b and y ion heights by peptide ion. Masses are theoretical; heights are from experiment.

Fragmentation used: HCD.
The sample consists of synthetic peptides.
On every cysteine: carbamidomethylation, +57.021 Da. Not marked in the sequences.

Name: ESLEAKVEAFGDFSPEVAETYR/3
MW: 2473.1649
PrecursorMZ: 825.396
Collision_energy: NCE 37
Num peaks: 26
175.1190 24 y1
217.0819 8 b2
330.1660 4 b3
338.1823 9 y2
439.2299 21 y3
459.2086 5 b4
482.7404 13 y8++
526.2563 5 y9++
530.2457 6 b5
568.2725 15 y4
581.2930 2 b11++
639.3097 46 y5
658.3406 3 b6
738.3781 51 y6
757.4091 9 b7
867.4207 33 y7
886.4517 8 b8
957.4888 7 b9
964.4734 100 y8
1051.5055 25 y9
1104.5571 2 b10
1198.5739 8 y10
1276.6056 7 b12
1313.6008 2 y11
1370.6223 5 y12
1517.6907 2 y13

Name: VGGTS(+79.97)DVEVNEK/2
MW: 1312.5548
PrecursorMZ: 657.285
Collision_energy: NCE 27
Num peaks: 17
147.1128 32 y1
157.0972 30 b2
214.1186 25 b3
276.1554 11 y2
315.1663 9 b4
390.1983 85 y3
489.2667 43 y4
550.7290 8 y9++
579.2397 21 y10++
597.1916 17 b6
618.3093 100 y5
717.3777 32 y6
825.3026 14 b8
832.4047 37 y7
999.4031 42 y8
1157.4722 16 y10
1214.4937 36 y11

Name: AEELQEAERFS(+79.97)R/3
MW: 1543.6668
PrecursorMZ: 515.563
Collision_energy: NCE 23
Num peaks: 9
201.0870 78 b2
330.1296 21 b3
423.1869 4 y6++
443.2137 6 b4
487.7082 9 y7++
551.7375 16 y8++
608.2795 31 y9++
672.8008 100 y10++
737.3221 10 y11++

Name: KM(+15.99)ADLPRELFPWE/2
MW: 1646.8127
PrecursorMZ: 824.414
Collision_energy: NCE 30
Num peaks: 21
148.0604 3 y1
276.1376 7 b2
334.1397 17 y2
347.1747 3 b3
431.1925 100 y3
462.2017 11 b4
479.2448 1 b8++
535.7868 4 b9++
575.2858 7 b5
578.2609 11 y4
609.3210 15 b10++
657.8474 24 b11++
750.8870 18 b12++
957.4822 1 b8
1070.5663 7 b9
1073.5415 22 y8
1186.6255 14 y9
1217.6348 40 b10
1301.6525 4 y10
1372.6896 11 y11
1519.7250 1 y12

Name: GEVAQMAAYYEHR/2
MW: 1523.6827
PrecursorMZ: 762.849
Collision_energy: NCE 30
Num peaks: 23
175.1190 18 y1
187.0713 39 b2
286.1397 59 b3
312.1779 25 y2
357.1768 29 b4
441.2205 15 y3
485.2354 9 b5
520.7346 6 y8++
584.7639 5 y9++
604.2838 25 y4
616.2759 8 b6
620.2824 17 y10++
669.8166 9 y11++
687.3130 5 b7
758.3502 4 b8
767.3471 45 y5
838.3842 71 y6
909.4213 100 y7
921.4135 1 b9
1040.4618 96 y8
1168.5204 50 y9
1239.5575 34 y10
1338.6260 3 y11

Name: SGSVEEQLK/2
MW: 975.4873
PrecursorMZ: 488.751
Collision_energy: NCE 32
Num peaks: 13
145.0608 34 b2
147.1128 15 y1
232.0928 28 b3
260.1969 12 y2
331.1612 2 b4
373.2082 6 y6++
388.2554 9 y3
416.7242 2 y7++
517.2980 25 y4
646.3406 100 y5
745.4091 30 y6
832.4411 23 y7
889.4625 9 y8

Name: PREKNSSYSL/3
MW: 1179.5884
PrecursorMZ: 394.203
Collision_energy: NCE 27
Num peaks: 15
132.1019 100 y1
219.1339 41 y2
254.1611 9 b2
256.1530 2 b4++
313.1745 3 b5++
356.6905 11 b6++
382.1973 11 y3
383.2037 7 b3
400.2065 22 b7++
464.2245 19 y8++
481.7382 39 b8++
525.2542 59 b9++
625.3416 9 b5
712.3737 15 b6
799.4057 13 b7

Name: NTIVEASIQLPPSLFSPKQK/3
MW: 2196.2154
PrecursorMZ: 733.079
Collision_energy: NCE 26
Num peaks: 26
147.1128 5 y1
216.0979 52 b2
275.1714 2 y2
329.1819 50 b3
428.2504 19 b4
500.3191 8 y4
516.2979 5 y9++
557.2930 8 b5
564.8242 100 y10++
587.3511 6 y5
621.3663 13 y11++
628.3301 10 b6
685.3956 13 y12++
741.9376 11 y13++
785.4536 26 y14++
820.9722 27 y15++
828.4462 3 b8
885.4935 58 y16++
935.0276 94 y17++
956.5048 6 b9
991.5697 40 y18++
1031.5884 18 y9
1069.5887 2 b10
1128.6411 97 y10
1241.7252 11 y11
1369.7838 6 y12

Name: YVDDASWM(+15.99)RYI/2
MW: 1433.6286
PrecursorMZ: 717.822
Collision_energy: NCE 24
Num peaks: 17
132.1019 6 y1
263.1390 43 b2
295.1652 8 y2
378.1660 11 b3
451.2664 13 y3
493.1929 14 b4
564.2300 11 b5
570.7426 15 b9++
586.7557 7 y9++
598.3018 17 y4
652.2742 21 b10++
784.3810 21 y5
871.4131 48 y6
942.4502 22 y7
1057.4772 16 y8
1172.5040 100 y9
1271.5725 10 y10